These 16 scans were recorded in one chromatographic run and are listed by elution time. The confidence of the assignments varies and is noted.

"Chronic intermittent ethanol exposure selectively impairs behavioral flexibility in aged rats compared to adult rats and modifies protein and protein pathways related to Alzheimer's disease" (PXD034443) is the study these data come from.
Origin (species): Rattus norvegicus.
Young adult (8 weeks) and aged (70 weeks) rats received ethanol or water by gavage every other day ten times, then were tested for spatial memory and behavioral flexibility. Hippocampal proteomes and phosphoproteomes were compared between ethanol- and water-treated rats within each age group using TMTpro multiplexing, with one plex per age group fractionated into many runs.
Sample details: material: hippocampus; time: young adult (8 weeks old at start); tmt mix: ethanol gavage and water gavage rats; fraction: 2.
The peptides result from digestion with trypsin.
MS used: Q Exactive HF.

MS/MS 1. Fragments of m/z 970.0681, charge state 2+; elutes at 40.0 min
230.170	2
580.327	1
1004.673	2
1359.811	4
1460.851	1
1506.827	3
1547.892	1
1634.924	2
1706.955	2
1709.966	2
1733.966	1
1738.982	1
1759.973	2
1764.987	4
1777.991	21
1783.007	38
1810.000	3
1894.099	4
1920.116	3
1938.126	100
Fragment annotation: 1359.81 = y6 | 1460.85 = y7 +T | 1547.89 = y8 +S | 580.33 = b3 +[TMTpro]-SST
What it could be:
* [TMTpro]-SSTPEEVK[TMTpro]K[TMTpro] + a sodium ion in place of a proton (+21.982 Da) (site open), 40%

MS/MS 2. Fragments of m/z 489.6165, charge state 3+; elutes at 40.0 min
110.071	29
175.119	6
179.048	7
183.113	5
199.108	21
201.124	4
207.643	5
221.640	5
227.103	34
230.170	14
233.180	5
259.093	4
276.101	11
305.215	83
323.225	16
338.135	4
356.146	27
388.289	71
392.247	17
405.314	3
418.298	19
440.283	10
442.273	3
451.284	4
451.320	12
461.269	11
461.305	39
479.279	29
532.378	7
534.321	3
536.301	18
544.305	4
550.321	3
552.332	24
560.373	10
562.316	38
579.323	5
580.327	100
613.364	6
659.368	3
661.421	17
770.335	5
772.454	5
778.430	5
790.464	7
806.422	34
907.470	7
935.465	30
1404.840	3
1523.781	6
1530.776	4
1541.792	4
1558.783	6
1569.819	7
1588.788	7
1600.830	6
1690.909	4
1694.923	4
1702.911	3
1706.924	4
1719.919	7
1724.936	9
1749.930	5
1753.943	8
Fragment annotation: none
What it could be: none found

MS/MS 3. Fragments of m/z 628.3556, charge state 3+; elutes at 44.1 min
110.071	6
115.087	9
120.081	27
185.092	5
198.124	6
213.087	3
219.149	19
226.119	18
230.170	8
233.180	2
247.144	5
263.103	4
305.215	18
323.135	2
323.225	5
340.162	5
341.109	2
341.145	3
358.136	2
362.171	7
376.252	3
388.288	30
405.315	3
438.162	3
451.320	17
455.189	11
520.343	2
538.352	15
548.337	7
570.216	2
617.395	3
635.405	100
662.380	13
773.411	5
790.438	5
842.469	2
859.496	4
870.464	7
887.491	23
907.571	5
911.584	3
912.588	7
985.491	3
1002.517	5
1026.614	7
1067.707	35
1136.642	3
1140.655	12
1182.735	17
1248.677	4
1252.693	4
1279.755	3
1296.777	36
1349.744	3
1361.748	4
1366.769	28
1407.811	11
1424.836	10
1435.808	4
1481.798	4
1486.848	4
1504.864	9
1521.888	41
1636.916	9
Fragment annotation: 451.32 = y1 +K[TMTpro] | 538.35 = y2 +S | 635.41 = y3 +P | 1067.71 = y4 +K[TMTpro] | 1182.74 = y5 +D | 1296.78 = y6 +N | 1424.84 = y7 +Q | 1521.89 = y8 +P | 1636.92 = y9 +D | 247.14 = b2 +VF | 362.17 = b3 +D | 520.34 = y2-18 | 617.40 = y3-18 | 1279.76 = y6-17 | 1407.81 = y7-17 | 1504.86 = y8-17 | 219.15 = a2 | 185.09 = int(PS) | 198.12 = int(PQ-28) | 213.09 = int(DP) | 226.12 = int(PQ) | 263.10 = int(FD) | 340.16 = int(PQN) | 341.15 = int(DPQ) | 358.14 = int(QND) | 455.19 = int(DPQN) | 548.34 = int(DK[TMTpro]) | 662.38 = int(NDK[TMTpro]) | 790.44 = int(QNDK[TMTpro]) | 887.49 = int(PQNDK[TMTpro]) | 120.08 = F immonium | 305.22 = tag ion
What it could be:
* VFDPQNDK[TMTpro]PSK[TMTpro], 99%
Elemental formula: C72[13C]14H137N17[15N]4O25
Explained intensity: 72%
Backbone bonds with an ion: 9 of 10
Order taken from the database: V1-F2

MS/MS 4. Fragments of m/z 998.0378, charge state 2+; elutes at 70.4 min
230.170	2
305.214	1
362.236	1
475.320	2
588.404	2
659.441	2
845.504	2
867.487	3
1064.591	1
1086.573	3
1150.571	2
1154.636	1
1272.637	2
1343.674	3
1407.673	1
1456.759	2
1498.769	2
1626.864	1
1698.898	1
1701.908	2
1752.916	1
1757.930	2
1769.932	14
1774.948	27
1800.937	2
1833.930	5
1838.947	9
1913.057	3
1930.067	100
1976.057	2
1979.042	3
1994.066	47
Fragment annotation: 1150.57 = y8 | 1407.67 = y11 +AAD | 362.24 = b1 +[TMTpro]-G | 475.32 = b2 +I | 588.40 = b3 +L | 659.44 = b4 +A | 845.50 = b6 +AD | 1086.57 = y8-64 | 1272.64 = y10-64 | 1343.67 = y11-64 | 1456.76 = y12-64 | 305.21 = tag ion
What it could be:
* [TMTpro]-GILAADESVGSM[Oxidation]AK[TMTpro] and a sodium ion in place of a proton (+21.982 Da), position not fixed by the fragments, 40%

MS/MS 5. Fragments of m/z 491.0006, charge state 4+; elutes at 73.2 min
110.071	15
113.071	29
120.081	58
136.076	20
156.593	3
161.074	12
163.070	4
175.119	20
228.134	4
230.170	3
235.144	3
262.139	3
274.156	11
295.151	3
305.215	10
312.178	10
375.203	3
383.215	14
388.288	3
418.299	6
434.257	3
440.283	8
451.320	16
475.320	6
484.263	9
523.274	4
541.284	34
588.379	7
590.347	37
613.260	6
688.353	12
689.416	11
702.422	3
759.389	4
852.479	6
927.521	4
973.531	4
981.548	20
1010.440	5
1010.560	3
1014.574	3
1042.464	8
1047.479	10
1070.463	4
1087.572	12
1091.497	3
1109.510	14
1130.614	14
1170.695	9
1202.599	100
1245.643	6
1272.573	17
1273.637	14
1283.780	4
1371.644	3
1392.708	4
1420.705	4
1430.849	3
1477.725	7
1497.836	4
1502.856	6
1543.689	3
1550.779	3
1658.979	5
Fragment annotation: 175.12 = y1 +R | 312.18 = y2 +H | 156.59 = y2^2 | 383.22 = y3 +A | 484.26 = y4 +T | 541.28 = y5 +G | 688.35 = y6 +F | 759.39 = y7 +A | 1010.44 = y9 +ND[Cation:Na] | 1109.51 = y10 +V | 1272.57 = y11 +Y | 1371.64 = y12 +V | 1543.69 = y14 +GD | 418.30 = b1 +[TMTpro]-L | 475.32 = b2 +G | 590.35 = b3 +D | 689.42 = b4 +V | 852.48 = b5 +Y | 1202.60 = b8 +VND[Cation:Na] | 1273.64 = b9 +A | 1420.71 = b10 +F | 1477.73 = b11 +G | 295.15 = y2-17 | 523.27 = y5-18 | 262.14 = y5-18^2 | 1091.50 = y10-18 | 1245.64 = a9 | 1392.71 = a10 | 110.07 = H immonium | 120.08 = F immonium | 136.08 = Y immonium | 305.22 = tag ion
What it could be:
* [TMTpro]-LGDVYVNDAFGTAHR and a sodium ion in place of a proton (+21.982 Da), position not fixed by the fragments, 90%

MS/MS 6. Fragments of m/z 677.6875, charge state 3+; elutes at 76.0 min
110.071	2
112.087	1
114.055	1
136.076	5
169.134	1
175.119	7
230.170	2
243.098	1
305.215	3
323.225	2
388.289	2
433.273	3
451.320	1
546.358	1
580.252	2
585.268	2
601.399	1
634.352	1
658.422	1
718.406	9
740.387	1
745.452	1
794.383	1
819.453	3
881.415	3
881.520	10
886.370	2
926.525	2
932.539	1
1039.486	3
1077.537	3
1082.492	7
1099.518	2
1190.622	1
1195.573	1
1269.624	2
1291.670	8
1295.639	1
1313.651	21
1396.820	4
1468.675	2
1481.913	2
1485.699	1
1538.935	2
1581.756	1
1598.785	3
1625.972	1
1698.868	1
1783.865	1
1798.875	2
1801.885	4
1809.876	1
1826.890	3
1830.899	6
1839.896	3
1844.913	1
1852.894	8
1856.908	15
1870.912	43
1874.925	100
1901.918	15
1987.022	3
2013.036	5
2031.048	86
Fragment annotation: 175.12 = y1 +R | 634.35 = y6 | 794.38 = y7 +C[Carbamidomethyl] | 881.42 = y8 +S | 1077.54 = y10 +PV | 1190.62 = y11 +L | 1291.67 = y12 +T | 1485.70 = y14 +GD[Cation:Na] | 1598.79 = y15 +I | 433.27 = b1 +[TMTpro]-Q | 546.36 = b2 +I | 740.39 = b4 +GD[Cation:Na] | 1698.87 = b13 | 1468.68 = y14-17 | 1581.76 = y15-17 | 1839.90 = b15-17 | 2031.05 = parent | 112.09 = R-17 immonium | 305.22 = tag ion
What it could be:
* [TMTpro]-QIGDTLPVSC[Carbamidomethyl]TISASR with a sodium ion in place of a proton (+21.982 Da); the site is not settled, 40%

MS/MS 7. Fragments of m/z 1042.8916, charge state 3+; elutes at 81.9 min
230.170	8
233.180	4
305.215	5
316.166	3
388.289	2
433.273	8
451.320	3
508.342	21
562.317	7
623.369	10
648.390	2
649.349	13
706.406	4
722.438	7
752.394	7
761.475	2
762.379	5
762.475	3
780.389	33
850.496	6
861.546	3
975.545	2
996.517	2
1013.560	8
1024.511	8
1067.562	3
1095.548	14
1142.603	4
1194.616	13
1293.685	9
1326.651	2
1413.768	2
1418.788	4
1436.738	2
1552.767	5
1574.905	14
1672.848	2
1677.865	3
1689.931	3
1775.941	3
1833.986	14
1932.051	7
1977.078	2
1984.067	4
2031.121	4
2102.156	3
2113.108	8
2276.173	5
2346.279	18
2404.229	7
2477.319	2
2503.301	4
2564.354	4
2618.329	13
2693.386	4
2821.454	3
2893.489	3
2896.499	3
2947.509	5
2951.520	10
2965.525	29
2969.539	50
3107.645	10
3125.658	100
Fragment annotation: 451.32 = y1 +K[TMTpro] | 508.34 = y2 +G | 623.37 = y3 +N[Deamidated] | 722.44 = y4 +V | 850.50 = y5 +Q | 1013.56 = y6 +Y | 1142.60 = y7 +E | 1574.91 = y8 +K[TMTpro] | 1689.93 = y9 +D | 1833.99 = y11 +GS | 433.27 = b1 +[TMTpro]-Q | 562.32 = b2 +E | 649.35 = b3 +S | 780.39 = b4 +M | 1024.51 = b6 +PF | 1095.55 = b7 +A | 1194.62 = b8 +V | 1293.69 = b9 +V | 1552.77 = b12 +GSD | 762.38 = b4-18 | 752.39 = a4 | 996.52 = a6 | 316.17 = int(PFA) | 305.22 = tag ion
What it could be:
* [TMTpro]-QESMPFAVVGSDK[TMTpro]EYQVN[Deamidated]GK[TMTpro], 99%
Elemental formula: C120[13C]21H223N27[15N]6O43S
Explained intensity: 38%
Backbone bonds with an ion: 17 of 19
Order taken from the database: P5-F6, G10-S11

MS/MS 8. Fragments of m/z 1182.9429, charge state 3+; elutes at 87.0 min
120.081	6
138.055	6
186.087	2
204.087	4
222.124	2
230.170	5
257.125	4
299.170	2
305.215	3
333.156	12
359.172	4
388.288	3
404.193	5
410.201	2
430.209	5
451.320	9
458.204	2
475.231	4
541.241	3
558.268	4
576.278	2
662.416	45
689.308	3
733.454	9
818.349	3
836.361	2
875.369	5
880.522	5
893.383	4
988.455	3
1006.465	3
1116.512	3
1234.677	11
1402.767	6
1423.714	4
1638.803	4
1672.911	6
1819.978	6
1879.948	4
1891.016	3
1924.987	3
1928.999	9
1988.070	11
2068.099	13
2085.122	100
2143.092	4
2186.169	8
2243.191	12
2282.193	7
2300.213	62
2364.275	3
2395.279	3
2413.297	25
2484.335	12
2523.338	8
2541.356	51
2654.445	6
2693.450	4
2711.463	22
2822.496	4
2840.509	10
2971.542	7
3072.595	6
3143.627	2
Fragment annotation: 451.32 = y1 +K[TMTpro] | 662.42 = y3 +PN | 733.45 = y4 +A | 880.52 = y5 +F | 1234.68 = y9 | 1402.77 = y11 +PA | 1672.91 = y13 +NR | 1819.98 = y14 +F | 1891.02 = y15 +A | 1988.07 = y16 +P | 2085.12 = y17 +P | 2186.17 = y18 +T | 2243.19 = y19 +G | 2300.21 = y20 +G | 2413.30 = y21 +I | 2484.34 = y22 +A | 2541.36 = y23 +G | 2654.45 = y24 +I | 2711.46 = y25 +G | 2840.51 = y26 +E | 2971.54 = y27 +M | 3072.60 = y28 +T | 3143.63 = y29 +A | 333.16 = b3 +FGQ | 404.19 = b4 +A | 475.23 = b5 +A | 576.28 = b6 +T | 836.36 = b8 +ME | 893.38 = b9 +G | 1006.47 = b10 +I | 2068.10 = y17-17 | 2282.19 = y20-18 | 2395.28 = y21-18 | 2523.34 = y23-18 | 2693.45 = y25-18 | 2822.50 = y26-18 | 458.20 = b5-17 | 558.27 = b6-18 | 689.31 = b7-18 | 818.35 = b8-18 | 875.37 = b9-18 | 988.46 = b10-18 | 1116.51 = b12-18 | 1638.80 = b18-18 | 186.09 = int(GQ) | 257.13 = int(GQA) | 299.17 = int(GIGA) | 430.21 = int(PAFN) | 120.08 = F immonium | 305.22 = tag ion
What it could be:
* FGQAATMEGIGAIGGTPPAFNRPAPGAEFAPNK[TMTpro], 99%
Elemental formula: C153[13C]7H245N41[15N]2O46S
Explained intensity: 91%
Backbone bonds with an ion: 24 of 32
Order taken from the database: F1-Q3, N21-R22, P23-A24, P25-E28, P31-N32

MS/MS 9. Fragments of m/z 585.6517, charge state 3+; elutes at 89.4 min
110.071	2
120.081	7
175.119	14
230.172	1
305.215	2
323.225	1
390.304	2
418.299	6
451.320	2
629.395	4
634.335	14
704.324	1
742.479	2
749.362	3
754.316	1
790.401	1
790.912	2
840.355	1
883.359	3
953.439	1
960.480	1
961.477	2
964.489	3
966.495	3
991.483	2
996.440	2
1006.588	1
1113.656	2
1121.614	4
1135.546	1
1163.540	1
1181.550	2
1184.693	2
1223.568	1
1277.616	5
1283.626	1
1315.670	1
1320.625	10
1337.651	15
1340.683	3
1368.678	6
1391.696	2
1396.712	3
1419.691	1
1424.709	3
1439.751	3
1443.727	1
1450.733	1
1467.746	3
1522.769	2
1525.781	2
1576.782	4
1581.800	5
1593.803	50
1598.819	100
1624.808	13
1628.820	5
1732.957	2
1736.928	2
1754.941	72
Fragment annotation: 175.12 = y1 +R | 634.34 = y5 | 749.36 = y6 +D | 1337.65 = y12 | 418.30 = b1 +[TMTpro]-I | 629.40 = b4 +PGG | 742.48 = b5 +I | 1006.59 = b7 +IE[Cation:Na] | 1121.61 = b8 +D | 1368.68 = b10 +SC[Carbamidomethyl] | 1467.75 = b11 +V | 883.36 = y7-17 | 996.44 = y8-17 | 1223.57 = y11-17 | 1320.63 = y12-17 | 390.30 = a1 | 1340.68 = a10 | 1439.75 = a11 | 1754.94 = parent | 305.22 = tag ion
What it could be:
* [TMTpro]-IPGGIIEDSC[Carbamidomethyl]VLR plus a sodium ion in place of a proton (+21.982 Da), site not determined, 90%
Protein match: T-complex protein 1 subunit gamma (Cct3, Q6P502)

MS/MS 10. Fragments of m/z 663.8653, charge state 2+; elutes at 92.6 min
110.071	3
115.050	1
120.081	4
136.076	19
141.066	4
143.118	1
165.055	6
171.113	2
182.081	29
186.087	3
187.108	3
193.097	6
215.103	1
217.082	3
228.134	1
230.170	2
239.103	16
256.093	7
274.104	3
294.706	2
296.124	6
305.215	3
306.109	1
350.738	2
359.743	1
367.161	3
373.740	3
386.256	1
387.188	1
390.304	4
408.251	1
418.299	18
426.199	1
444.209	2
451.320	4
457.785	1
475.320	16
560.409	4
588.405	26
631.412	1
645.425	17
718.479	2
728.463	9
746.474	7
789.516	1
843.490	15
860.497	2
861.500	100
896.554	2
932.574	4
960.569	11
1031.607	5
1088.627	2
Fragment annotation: 182.08 = y1 +Y | 239.10 = y2 +G | 296.12 = y3 +G | 367.16 = y4 +A | 418.30 = b1 +[TMTpro]-I | 475.32 = b2 +G | 588.41 = b3 +L | 645.43 = b4 +G | 746.47 = b5 +T | 861.50 = b6 +D | 960.57 = b7 +V | 1031.61 = b8 +A | 1088.63 = b9 +G | 728.46 = b5-18 | 843.49 = b6-18 | 390.30 = a1 | 560.41 = a3 | 718.48 = a5 | 932.57 = a7 | 115.05 = int(GG) | 143.12 = int(GL-28) | 171.11 = int(GL) | 186.09 = int(AGG) | 187.11 = int(DV-28) | 215.10 = int(DV) | 217.08 = int(TD) | 228.13 = int(GLG) | 256.09 = int(GTD-18) | 274.10 = int(GTD) | 387.19 = int(LGTD) | 136.08 = Y immonium | 305.22 = tag ion
What it could be:
* [TMTpro]-IGLGTDVAGGY, 99%
Elemental formula: C53[13C]7H96N12[15N]2O19
Explained intensity: 87%
Backbone bonds with an ion: 10 of 10
Protein match: Guanine deaminase (Gda, Q9WTT6)
Order taken from the database: none

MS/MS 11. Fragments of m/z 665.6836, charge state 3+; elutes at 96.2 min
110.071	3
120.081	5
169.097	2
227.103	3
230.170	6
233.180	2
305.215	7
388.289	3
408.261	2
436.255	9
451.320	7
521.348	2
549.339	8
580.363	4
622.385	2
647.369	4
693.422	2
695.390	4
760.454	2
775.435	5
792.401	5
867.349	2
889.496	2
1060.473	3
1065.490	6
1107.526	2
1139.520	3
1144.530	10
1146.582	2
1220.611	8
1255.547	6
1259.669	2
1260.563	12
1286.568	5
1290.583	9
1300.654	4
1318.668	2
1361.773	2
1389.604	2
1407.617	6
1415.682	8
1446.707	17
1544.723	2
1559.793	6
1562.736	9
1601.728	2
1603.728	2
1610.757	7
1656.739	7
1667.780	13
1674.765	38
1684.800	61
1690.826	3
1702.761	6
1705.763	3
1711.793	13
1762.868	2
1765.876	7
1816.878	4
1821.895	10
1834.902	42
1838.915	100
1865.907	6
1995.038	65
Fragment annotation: 451.32 = y1 +K[TMTpro] | 580.36 = y2 +E | 695.39 = y3 +D | 1107.53 = y6 +FQD[Cation:Na] | 1220.61 = y7 +L | 1446.71 = y9 +PE | 1559.79 = y10 +L | 436.26 = b1 +[TMTpro]-M | 549.34 = b2 +L | 775.44 = b4 +PE | 1300.65 = b8 | 1415.68 = b9 +D | 1544.72 = b10 +E | 408.26 = a1 | 521.35 = a2 | 1995.04 = parent | 120.08 = F immonium | 305.22 = tag ion
What it could be:
* [TMTpro]-MLPELFQDDEK[TMTpro] + a sodium ion in place of a proton (+21.982 Da) (site open), 90%
Protein match: Unconventional myosin-Va (Myo5a, Q9QYF3)

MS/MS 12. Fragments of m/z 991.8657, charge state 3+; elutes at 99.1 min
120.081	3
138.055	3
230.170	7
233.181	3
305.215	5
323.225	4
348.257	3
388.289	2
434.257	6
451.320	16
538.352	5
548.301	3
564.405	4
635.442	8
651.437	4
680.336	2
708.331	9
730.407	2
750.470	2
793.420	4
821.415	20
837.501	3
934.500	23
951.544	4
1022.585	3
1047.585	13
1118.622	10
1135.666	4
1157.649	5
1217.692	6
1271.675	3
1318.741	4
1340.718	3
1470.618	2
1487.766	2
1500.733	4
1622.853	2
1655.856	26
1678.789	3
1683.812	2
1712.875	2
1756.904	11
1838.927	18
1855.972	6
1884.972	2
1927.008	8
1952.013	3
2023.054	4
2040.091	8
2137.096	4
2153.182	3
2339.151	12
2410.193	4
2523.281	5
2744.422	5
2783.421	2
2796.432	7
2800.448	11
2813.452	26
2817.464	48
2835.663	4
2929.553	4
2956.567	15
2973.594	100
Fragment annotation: 451.32 = y1 +K[TMTpro] | 564.41 = y2 +L | 635.44 = y3 +A | 750.47 = y4 +D | 837.50 = y5 +S | 951.54 = y6 +N | 1022.59 = y7 +A | 1135.67 = y8 +L | 1487.77 = y11 +NTD[Cation:Na] | 1655.86 = y13 +PA | 1756.90 = y14 +T | 1855.97 = y15 +V | 1927.01 = y16 +A | 2040.09 = y17 +L | 2153.18 = y18 +I | 434.26 = b1 +[TMTpro]-E | 548.30 = b2 +N | 708.33 = b3 +C[Carbamidomethyl] | 821.42 = b4 +L | 934.50 = b5 +I | 1047.59 = b6 +L | 1118.62 = b7 +A | 1217.69 = b8 +V | 1318.74 = b9 +T | 1838.93 = b14 | 1952.01 = b15 +L | 2023.05 = b16 +A | 2137.10 = b17 +N | 2339.15 = b19 +SD | 2410.19 = b20 +A | 2523.28 = b21 +L | 680.34 = a3 | 793.42 = a4 | 2973.59 = parent | 305.22 = tag ion
What it could be:
* [TMTpro]-ENC[Carbamidomethyl]LILAVTPANTDLANSDALK[TMTpro], carrying a sodium ion in place of a proton (+21.982 Da) at an undetermined site, 90%
Protein match: Dynamin-3 (Dnm3, Q08877)

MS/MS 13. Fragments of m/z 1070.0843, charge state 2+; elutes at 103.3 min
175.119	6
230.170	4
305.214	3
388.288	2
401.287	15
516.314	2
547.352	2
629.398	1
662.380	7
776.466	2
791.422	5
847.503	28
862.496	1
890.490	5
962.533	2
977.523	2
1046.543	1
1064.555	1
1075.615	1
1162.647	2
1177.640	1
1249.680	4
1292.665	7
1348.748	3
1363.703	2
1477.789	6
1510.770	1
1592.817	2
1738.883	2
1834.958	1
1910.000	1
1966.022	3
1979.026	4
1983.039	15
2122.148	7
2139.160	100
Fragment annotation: 175.12 = y1 +R | 401.29 = y3 +LI | 516.31 = y4 +D | 629.40 = y5 +L | 776.47 = y6 +F | 847.50 = y7 +A | 962.53 = y8 +D | 1075.62 = y9 +L | 1162.65 = y10 +S | 1249.68 = y11 +S | 1348.75 = y12 +V | 1477.79 = y13 +E | 1592.82 = y14 +D | 547.35 = b2 +K[TMTpro]N | 662.38 = b3 +D | 791.42 = b4 +E | 890.49 = b5 +V | 977.52 = b6 +S | 1064.56 = b7 +S | 1177.64 = b8 +L | 1292.67 = b9 +D | 1363.70 = b10 +A | 1510.77 = b11 +F | 1738.88 = b13 +LD | 1046.54 = b7-18 | 862.50 = a5 | 2139.16 = parent | 305.21 = tag ion
What it could be:
* K[TMTpro]NDEVSSLDAFLDLIR, 95%
Elemental formula: C88[13C]7H156N22[15N]2O31
Explained intensity: 85%
Backbone bonds with an ion: 13 of 15
Order taken from the database: K1-N2

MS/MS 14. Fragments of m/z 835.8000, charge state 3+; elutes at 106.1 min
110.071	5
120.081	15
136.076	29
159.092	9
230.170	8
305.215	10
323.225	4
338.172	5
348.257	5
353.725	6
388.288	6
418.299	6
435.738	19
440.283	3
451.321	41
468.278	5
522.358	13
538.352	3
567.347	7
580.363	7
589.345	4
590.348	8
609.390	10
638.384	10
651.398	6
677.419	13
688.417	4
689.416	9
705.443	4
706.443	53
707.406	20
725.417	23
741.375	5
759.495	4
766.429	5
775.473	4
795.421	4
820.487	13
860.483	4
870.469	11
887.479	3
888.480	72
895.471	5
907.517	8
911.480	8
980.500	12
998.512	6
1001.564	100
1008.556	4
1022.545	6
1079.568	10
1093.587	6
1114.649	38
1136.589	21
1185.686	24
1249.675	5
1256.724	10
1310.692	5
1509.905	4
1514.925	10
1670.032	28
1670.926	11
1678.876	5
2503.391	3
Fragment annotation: 451.32 = y1 +K[TMTpro] | 522.36 = y2 +A | 609.39 = y3 +S | 706.44 = y4 +P | 353.73 = y4^2 | 820.49 = y5 +N | 907.52 = y6 +S | 1022.55 = y7 +N[Deamidated] | 1079.57 = y8 +G | 1136.59 = y9 +G | 1249.68 = y10 +L | 468.28 = b1 +[TMTpro]-Y | 567.35 = b2 +V | 638.38 = b3 +A | 725.42 = b4 +S | 888.48 = b5 +Y | 1001.56 = b6 +L | 1114.65 = b7 +L | 1185.69 = b8 +A | 1256.72 = b9 +A | 689.42 = y4-17 | 707.41 = b4-18 | 870.47 = b5-18 | 440.28 = a1 | 860.48 = a5 | 136.08 = Y immonium | 305.22 = tag ion
What it could be:
* [TMTpro]-YVASYLLAALGGN[Deamidated]SNPSAK[TMTpro], 99%
Elemental formula: C101[13C]14H183N23[15N]4O34
Explained intensity: 68%
Backbone bonds with an ion: 18 of 18
Order taken from the database: none

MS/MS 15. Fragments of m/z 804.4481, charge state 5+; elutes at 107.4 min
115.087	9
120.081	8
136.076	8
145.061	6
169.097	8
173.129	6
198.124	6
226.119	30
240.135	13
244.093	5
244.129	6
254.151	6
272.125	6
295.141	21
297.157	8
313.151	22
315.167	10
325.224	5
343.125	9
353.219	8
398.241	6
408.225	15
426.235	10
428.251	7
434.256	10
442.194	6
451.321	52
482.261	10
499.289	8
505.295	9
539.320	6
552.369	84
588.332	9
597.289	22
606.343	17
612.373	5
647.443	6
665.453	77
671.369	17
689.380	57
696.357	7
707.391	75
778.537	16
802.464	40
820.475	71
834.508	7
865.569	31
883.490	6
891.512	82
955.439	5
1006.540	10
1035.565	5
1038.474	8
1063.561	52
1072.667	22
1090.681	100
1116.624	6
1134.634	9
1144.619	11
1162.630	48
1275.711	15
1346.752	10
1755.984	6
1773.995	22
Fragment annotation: 451.32 = y1 +K[TMTpro] | 552.37 = y2 +T | 665.45 = y3 +L | 778.54 = y4 +I | 865.57 = y5 +S | 1090.68 = y7 +PQ | 434.26 = b1 +[TMTpro]-E | 505.30 = b2 +A | 606.34 = b3 +T | 707.39 = b4 +T | 820.48 = b5 +L | 891.51 = b6 +A | 1006.54 = b7 +N[Deamidated] | 1063.56 = b8 +G | 1162.63 = b9 +V | 1275.71 = b10 +L | 1346.75 = b11 +A | 1774.00 = b15 | 647.44 = y3-18 | 1072.67 = y7-18 | 588.33 = b3-18 | 689.38 = b4-18 | 802.46 = b5-18 | 1144.62 = b9-18 | 1755.98 = b15-18 | 1035.57 = a8 | 1134.63 = a9 | 145.06 = int(SG) | 169.10 = int(PA) | 198.12 = int(PQ-28) | 226.12 = int(PQ) | 240.14 = int(PAA) | 244.09 = int(AN[Deamidated]G) | 244.13 = int(VSG) | 272.13 = int(N[Deamidated]GV) | 295.14 = int(PQS-18) | 297.16 = int(SLN-18) | 313.15 = int(PQS) | 315.17 = int(SLN) | 353.22 = int(LPAA) | 426.24 = int(TVPQ) | 428.25 = int(SLNL) | 482.26 = int(PAAIE) | 539.32 = int(PQSIL) | 597.29 = int(PAAIED)
What it could be:
* [TMTpro]-EATTLAN[Deamidated]GVLASLNLPAAIEDVSGDTVPQSILTK[TMTpro], 98%
Elemental formula: C164[13C]14H299N39[15N]4O60
Explained intensity: 89%
Backbone bonds with an ion: 18 of 33
Protein match: Programmed cell death 6-interacting protein (Pdcd6ip, Q9QZA2)
Order taken from the database: S12-L15, P16-V27, P28-Q29

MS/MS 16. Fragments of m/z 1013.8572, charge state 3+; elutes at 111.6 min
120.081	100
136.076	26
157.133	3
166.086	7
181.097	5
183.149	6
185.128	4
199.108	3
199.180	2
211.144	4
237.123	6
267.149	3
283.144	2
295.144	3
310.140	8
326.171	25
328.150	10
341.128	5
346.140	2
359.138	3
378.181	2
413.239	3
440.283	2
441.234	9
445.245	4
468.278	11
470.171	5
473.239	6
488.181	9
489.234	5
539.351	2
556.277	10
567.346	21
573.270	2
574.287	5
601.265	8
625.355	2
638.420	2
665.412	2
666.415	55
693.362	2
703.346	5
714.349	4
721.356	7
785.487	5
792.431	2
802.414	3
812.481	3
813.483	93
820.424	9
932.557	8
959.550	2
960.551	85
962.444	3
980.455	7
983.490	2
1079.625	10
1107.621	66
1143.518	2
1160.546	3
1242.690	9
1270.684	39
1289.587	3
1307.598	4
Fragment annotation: 166.09 = y1 +F | 237.12 = y2 +A | 468.28 = b1 +[TMTpro]-Y | 567.35 = b2 +V | 666.42 = b3 +V | 813.48 = b4 +F | 960.55 = b5 +F | 1107.62 = b6 +F | 1270.68 = b7 +Y | 440.28 = a1 | 539.35 = a2 | 638.42 = a3 | 785.49 = a4 | 932.56 = a5 | 1079.63 = a6 | 1242.69 = a7 | 157.13 = int(IA-28) | 181.10 = int(PT-18) | 183.15 = int(PL-28) | 185.13 = int(IA) | 199.11 = int(PT) | 211.14 = int(PL) | 267.15 = int(FF-28) | 295.14 = int(FF) | 310.14 = int(PTE-18) | 326.17 = int(PLD) | 328.15 = int(PTE) | 341.13 = int(C[Carbamidomethyl]PT-18) | 359.14 = int(C[Carbamidomethyl]PT) | 441.23 = int(PTEI) | 473.24 = int(PLDF) | 488.18 = int(C[Carbamidomethyl]PTE) | 489.23 = int(YPLD) | 574.29 = int(PLDFT) | 625.36 = int(PTEIIA) | 721.36 = int(PLDFTF) | 120.08 = F immonium | 136.08 = Y immonium
What it could be:
* [TMTpro]-YVVFFFYPLDFTFVC[Carbamidomethyl]PTEIIAF, 90%
Elemental formula: C148[13C]7H212N24[15N]2O35S
Explained intensity: 87%
Backbone bonds with an ion: 9 of 21
Protein match: Peroxiredoxin-1 (Prdx1, Q63716)
Order taken from the database: P8-I20